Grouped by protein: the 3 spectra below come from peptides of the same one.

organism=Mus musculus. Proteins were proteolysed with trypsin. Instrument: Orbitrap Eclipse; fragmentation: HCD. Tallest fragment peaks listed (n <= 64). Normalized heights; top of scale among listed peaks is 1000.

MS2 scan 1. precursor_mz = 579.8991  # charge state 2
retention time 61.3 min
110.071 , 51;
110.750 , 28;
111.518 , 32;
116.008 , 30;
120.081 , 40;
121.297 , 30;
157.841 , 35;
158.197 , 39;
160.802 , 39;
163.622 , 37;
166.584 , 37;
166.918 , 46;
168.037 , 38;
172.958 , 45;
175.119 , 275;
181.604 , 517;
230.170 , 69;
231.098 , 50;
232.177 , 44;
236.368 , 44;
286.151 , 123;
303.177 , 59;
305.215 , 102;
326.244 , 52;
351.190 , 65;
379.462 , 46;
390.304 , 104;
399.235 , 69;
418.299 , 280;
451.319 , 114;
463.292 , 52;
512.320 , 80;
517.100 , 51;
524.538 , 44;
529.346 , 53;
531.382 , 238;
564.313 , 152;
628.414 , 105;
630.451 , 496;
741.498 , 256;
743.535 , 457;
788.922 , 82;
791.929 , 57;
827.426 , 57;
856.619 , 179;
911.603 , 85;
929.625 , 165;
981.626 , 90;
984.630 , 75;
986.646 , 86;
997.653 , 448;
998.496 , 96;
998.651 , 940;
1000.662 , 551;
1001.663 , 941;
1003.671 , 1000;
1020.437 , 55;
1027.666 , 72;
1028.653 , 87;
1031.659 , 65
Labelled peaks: y1 = 175.119 | y2-NH3 = 286.151 | y2 = 303.177 | tag ion = 305.215 | int(LVL) = 326.244 | a1 = 390.304 | y3-NH3 = 399.235 | b1 = 418.299 | y4-NH3 = 512.320 | y4 = 529.346 | b2 = 531.382 | y5 = 628.414 | b3 = 630.451 | y6 = 741.498 | b4 = 743.535 | b5 = 856.619
Ranking:
#1 (tmtpro)-ILVLLQR | 0.99

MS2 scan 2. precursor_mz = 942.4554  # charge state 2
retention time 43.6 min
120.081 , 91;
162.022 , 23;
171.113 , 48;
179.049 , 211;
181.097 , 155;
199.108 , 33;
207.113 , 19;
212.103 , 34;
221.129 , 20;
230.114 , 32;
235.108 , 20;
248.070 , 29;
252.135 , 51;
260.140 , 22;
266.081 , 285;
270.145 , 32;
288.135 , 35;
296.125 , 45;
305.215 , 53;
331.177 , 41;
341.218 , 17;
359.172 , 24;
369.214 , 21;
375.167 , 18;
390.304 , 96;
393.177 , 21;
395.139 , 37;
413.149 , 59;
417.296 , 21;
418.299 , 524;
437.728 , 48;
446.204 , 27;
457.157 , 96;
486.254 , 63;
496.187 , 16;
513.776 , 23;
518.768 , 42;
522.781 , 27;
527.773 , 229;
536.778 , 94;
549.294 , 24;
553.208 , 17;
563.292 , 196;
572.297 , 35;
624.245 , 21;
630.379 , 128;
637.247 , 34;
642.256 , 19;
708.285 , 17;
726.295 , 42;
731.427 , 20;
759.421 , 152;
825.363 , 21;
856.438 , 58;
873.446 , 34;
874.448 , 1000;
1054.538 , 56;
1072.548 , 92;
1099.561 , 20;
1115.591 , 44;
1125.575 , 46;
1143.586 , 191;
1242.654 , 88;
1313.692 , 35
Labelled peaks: imm. F = 120.081 | int(AV) = 171.113 | y1 = 179.049 | int(PT-H2O) = 181.097 | int(PT) = 199.108 | int(FS-CO) = 207.113 | int(AGT-H2O) = 212.103 | int(AGT) = 230.114 | int(FS) = 235.108 | y2-H2O = 248.070 | int(PTA-H2O) = 252.135 | y2 = 266.081 | int(PTA) = 270.145 | tag ion = 305.215 | int(PTAV) = 369.214 | a1 = 390.304 | int(GTFS) = 393.177 | y3-H2O = 395.139 | y3 = 413.149 | b1 = 418.299 | int(PDED) = 457.157 | y4-H2O = 496.187 | y5-H2O = 553.208 | y6-H2O = 624.245 | b3 = 630.379 | y6 = 642.256 | a4 = 731.427 | b4 = 759.421 | b5-H2O = 856.438 | b5 = 874.448 | b7-H2O = 1054.538 | b7 = 1072.548 | a8 = 1115.591 | b8-H2O = 1125.575 | b8 = 1143.586 | b9 = 1242.654 | b10 = 1313.692
Ranking:
#1 (tmtpro)-LPDEDPTAVAGTFSC(cam) | 0.99

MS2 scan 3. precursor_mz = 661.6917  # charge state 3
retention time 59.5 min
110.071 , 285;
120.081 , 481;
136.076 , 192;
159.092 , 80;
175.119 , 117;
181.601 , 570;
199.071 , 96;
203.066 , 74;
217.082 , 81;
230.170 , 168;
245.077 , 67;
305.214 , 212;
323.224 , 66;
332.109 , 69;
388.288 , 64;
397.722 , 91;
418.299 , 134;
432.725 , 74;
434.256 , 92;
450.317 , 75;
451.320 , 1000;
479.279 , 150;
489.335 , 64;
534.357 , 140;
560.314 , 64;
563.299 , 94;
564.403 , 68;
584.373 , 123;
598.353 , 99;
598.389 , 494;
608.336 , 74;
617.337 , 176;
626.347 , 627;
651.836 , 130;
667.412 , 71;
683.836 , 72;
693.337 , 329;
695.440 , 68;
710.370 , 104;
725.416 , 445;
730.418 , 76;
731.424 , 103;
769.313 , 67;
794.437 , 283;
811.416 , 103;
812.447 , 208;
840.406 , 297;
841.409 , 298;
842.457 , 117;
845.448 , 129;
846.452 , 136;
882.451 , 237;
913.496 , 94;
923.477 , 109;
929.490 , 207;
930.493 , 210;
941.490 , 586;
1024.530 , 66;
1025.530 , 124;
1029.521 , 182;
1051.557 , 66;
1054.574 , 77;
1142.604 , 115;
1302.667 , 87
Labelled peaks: imm. F = 120.081 | int(SE-H2O) = 199.071 | int(SD) = 203.066 | int(SE) = 217.082 | int(DE) = 245.077 | tag ion = 305.214 | int(SDE) = 332.109 | y1 = 451.320 | b2 = 479.279 | a3 = 598.353 | y2 = 598.389 | b3-H2O = 608.336 | b3 = 626.347 | b4 = 725.416 | b5-H2O = 794.437 | b5 = 812.447 | y4 = 842.457 | a6 = 913.496 | b6-H2O = 923.477 | y5 = 929.490 | y5+i = 930.493 | b6 = 941.490 | b7 = 1054.574
Ranking:
#1 (tmtpro)-SSFVSEISDEFK(tmtpro) | 0.99

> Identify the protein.
Coatomer subunit gamma-2 (Copg2, Q9QXK3).

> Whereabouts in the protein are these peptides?
SSFVSEISDEFK (365-376), ILVLLQR (509-515), LPDEDPTAVAGTFSC (709-723).

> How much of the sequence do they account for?
4% of the protein: 34 of 871 residues.